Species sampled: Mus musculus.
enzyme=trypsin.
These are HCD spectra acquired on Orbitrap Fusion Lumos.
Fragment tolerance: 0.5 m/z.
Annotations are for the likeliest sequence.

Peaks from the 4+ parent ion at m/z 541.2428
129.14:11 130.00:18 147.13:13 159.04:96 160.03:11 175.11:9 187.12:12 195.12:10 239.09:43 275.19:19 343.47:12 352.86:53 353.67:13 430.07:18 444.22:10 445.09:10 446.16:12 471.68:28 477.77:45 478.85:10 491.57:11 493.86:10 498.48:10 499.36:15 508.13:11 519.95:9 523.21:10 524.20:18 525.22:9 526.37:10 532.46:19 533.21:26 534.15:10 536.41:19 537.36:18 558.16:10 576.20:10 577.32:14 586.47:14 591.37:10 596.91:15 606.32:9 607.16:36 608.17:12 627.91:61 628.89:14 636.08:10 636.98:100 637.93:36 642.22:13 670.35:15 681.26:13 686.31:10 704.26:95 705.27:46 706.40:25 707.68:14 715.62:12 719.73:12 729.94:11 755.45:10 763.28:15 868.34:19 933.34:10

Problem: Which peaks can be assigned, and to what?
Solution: 130.00: y1-NH3, 147.13: y1, 159.04: imm W, 239.09: b2, 275.19: y2, 352.86: y6^2, 499.36: b9^2, 508.13: b5-H2O, 526.37: b5, 533.21: y4-NH3, 534.15: y4-NH3 13C, 607.16: y5, 608.17: y5 13C, 627.91: b11-H2O^2, 636.98: b11^2, 686.31: y6-H2O, 704.26: y6, 705.27: y6 13C, 729.94: b12^2

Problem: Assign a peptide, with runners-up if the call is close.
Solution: THTGERPFAC(cam)DWPGC(cam)DKK
P(correct): 99%